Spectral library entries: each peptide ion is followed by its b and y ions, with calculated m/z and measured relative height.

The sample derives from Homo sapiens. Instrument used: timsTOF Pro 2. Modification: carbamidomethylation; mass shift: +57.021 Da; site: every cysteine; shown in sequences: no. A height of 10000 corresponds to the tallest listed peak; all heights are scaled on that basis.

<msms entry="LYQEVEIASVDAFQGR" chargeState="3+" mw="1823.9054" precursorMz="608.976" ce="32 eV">
<mz>277.155 360.199 405.213 440.220 475.738 507.267 534.256 578.305 633.324 693.331 762.367 792.400 875.451 879.432 946.488 950.469 1033.520 1192.596 1247.615</mz>
<intensity>1064 4202 8193 2446 2820 2874 2607 6226 2234 10000 6860 2446 2979 3403 1702 2446 2394 1862 585</intensity>
<assignment>"b2+" "y3+" "b3+" "y8++" "y9++" "y4+" "b4+" "y5+" "b5+" "y6+" "b6+" "y7+" "b7+" "y8+" "b8+" "y9+" "b9+" "y11+" "b11+"</assignment>
</msms>

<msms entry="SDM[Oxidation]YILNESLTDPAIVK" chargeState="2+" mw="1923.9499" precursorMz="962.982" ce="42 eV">
<mz>246.181 350.102 359.265 513.165 527.355 626.249 642.382 739.333 743.430 853.376 856.514 943.546 982.419 1069.451 1072.589 1186.631 1299.715</mz>
<intensity>3521 9155 7041 10000 7744 7607 6621 6479 5210 3240 6196 7744 5493 2957 5210 3804 1549</intensity>
<assignment>"y2+" "b3+" "y3+" "b4+" "y5+" "b5+" "y6+" "b6+" "y7+" "b7+" "y8+" "y9+" "b8+" "b9+" "y10+" "y11+" "y12+"</assignment>
</msms>

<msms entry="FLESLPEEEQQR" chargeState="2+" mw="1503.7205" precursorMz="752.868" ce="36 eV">
<mz>261.160 303.178 390.202 431.236 477.234 560.279 590.318 687.371 689.321 818.364 915.417 1028.501 1074.499 1115.533 1202.558 1244.575</mz>
<intensity>2028 378 5088 1375 4399 1409 2715 344 1821 378 10000 1615 3093 1168 344 447</intensity>
<assignment>"b2+" "y2+" "b3+" "y3+" "b4+" "y4+" "b5+" "b6+" "y5+" "y6+" "y7+" "y8+" "b9+" "y9+" "b10+" "y10+"</assignment>
</msms>

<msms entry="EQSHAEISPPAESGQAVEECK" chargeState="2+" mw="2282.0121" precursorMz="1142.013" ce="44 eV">
<mz>307.143 482.199 553.237 682.279 795.363 882.395 920.414</mz>
<intensity>3953 10000 2908 1163 5347 2791 1511</intensity>
<assignment>"y2+" "b4+" "b5+" "b6+" "b7+" "b8+" "y8+"</assignment>
</msms>

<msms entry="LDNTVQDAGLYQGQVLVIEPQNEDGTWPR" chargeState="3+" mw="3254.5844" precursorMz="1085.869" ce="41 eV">
<mz>272.172 458.251 543.277 600.276 616.320 664.797 671.336 731.347 770.873 786.363 827.415 857.400 860.390 876.949 914.421 1102.491 1199.544 1441.671</mz>
<intensity>1528 4028 3611 3611 1389 5278 3472 3057 5972 5693 5693 6250 1389 7222 6250 10000 3193 2778</intensity>
<assignment>"y2+" "y3+" "b5+" "y10++" "y5+" "y11++" "b6+" "y6+" "y13++" "b7+" "y14++" "b8+" "y7+" "y15++" "b9+" "y9+" "y10+" "y12+"</assignment>
</msms>

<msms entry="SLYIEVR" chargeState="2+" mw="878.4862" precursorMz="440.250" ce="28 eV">
<mz>201.123 274.187 364.187 403.230 516.314 679.377 792.461</mz>
<intensity>2053 5444 1205 5312 8975 10000 982</intensity>
<assignment>"b2+" "y2+" "b3+" "y3+" "y4+" "y5+" "y6+"</assignment>
</msms>

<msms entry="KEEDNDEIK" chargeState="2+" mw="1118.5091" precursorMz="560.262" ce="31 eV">
<mz>258.145 260.197 387.187 389.239 502.214 504.266 616.257 618.309 731.284 733.336 860.327 862.379 973.411 991.421</mz>
<intensity>3867 10000 2593 3950 2964 3210 2798 1810 6006 3704 5967 7080 1399 4443</intensity>
<assignment>"b2+" "y2+" "b3+" "y3+" "b4+" "y4+" "b5+" "y5+" "b6+" "y6+" "b7+" "y7+" "b8+" "y8+"</assignment>
</msms>

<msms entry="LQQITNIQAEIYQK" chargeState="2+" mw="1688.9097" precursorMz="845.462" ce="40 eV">
<mz>242.150 370.208 438.235 483.293 551.319 584.340 680.361 698.383 751.398 811.467 879.457 939.526 992.541 1010.563 1207.632 1320.716</mz>
<intensity>10000 10000 6104 5063 4026 5845 6494 2856 5972 5195 7661 6362 1299 7271 2727 1559</intensity>
<assignment>"b2+" "b3+" "y3+" "b4+" "y4+" "b5+" "y5+" "b6+" "y6+" "b7+" "y7+" "b8+" "y8+" "b9+" "y10+" "y11+"</assignment>
</msms>

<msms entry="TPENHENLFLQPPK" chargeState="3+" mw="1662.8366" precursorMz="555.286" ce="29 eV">
<mz>244.166 341.218 411.672 468.215 469.277 541.749 543.303 582.361 708.295 729.429 733.375 781.902 822.338 842.513 935.422 1195.574</mz>
<intensity>2842 10000 6250 5342 1364 4431 6362 2273 1250 3865 5000 3408 3750 2615 4546 2500</intensity>
<assignment>"y2+" "y3+" "b7++" "b8++" "y4+" "b9++" "y9++" "y5+" "b6+" "y6+" "y12++" "y13++" "b7+" "y7+" "b8+" "b10+"</assignment>
</msms>

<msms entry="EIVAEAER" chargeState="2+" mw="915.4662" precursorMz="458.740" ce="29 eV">
<mz>243.134 304.162 375.199 413.239 504.241 575.278 674.347 787.431</mz>
<intensity>1636 934 5840 1121 5049 7617 10000 1075</intensity>
<assignment>"b2+" "y2+" "y3+" "b4+" "y4+" "y5+" "y6+" "y7+"</assignment>
</msms>

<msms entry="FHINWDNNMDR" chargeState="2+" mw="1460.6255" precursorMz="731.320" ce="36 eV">
<mz>285.135 290.146 398.219 421.186 512.262 535.229 649.272 698.341 764.299 813.368 927.411 950.378 1064.421 1177.505</mz>
<intensity>10000 3530 9116 2354 4412 3308 3530 3750 3235 3381 3235 1617 3235 735</intensity>
<assignment>"b2+" "y2+" "b3+" "y3+" "b4+" "y4+" "y5+" "b5+" "y6+" "b6+" "b7+" "y7+" "y8+" "y9+"</assignment>
</msms>